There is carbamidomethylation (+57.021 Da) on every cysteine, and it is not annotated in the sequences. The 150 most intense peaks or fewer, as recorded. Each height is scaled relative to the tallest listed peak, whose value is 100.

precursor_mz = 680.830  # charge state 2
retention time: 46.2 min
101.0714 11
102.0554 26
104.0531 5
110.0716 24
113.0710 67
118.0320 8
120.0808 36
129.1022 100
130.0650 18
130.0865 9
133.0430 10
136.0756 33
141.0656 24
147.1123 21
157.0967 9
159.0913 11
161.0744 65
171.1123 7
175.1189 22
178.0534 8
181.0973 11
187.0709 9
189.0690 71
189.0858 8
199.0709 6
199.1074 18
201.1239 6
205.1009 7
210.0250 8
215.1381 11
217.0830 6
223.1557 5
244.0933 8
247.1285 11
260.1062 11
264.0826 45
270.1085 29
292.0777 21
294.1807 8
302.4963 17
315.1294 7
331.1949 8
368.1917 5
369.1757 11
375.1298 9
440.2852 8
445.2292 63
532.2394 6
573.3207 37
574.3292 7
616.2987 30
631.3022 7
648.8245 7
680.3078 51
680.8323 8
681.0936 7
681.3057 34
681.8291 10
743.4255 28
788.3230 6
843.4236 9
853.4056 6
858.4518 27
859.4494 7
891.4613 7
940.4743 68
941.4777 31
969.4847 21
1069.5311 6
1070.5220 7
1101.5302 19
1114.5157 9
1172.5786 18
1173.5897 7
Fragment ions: 247.1285 = y2; 445.2292 = y4; 573.3207 = y5; 743.4255 = y7; 858.4518 = y8; 1101.5302 = y10; 1172.5786 = y11; 189.0690 = b2; 260.1062 = b3; 375.1298 = b4; 788.3230 = b8; 1114.5157 = b11; 969.4847 = y9-NH3; 161.0744 = a2; 315.1294 = int(ADQ); 440.2852 = int(LKPT); 101.0714 = immonium Q; 104.0531 = immonium M; 574.3292 = y5 isotope; 859.4494 = y8 isotope; 1173.5897 = y11 isotope
Candidate: GMADQDGLKPTID
P(correct): 90%
Modified residues: none
Molecular formula: C56H93N15O22S
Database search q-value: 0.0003
Protein: Inter-alpha-trypsin inhibitor heavy chain H1 (ITIH1, P19827)
Order not shown by the fragments: G1-M2, G7-L8, P10-T11, I12-D13

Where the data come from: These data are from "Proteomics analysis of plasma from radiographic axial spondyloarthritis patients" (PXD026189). The sample material stems from Homo sapiens. The sample: material: depleted plasma; treatment: adalimumab; clinical group: axial spondyloarthritis, non-responder. Protein cleavage by trypsin. Measurements were performed with Q Exactive HF as the instrument.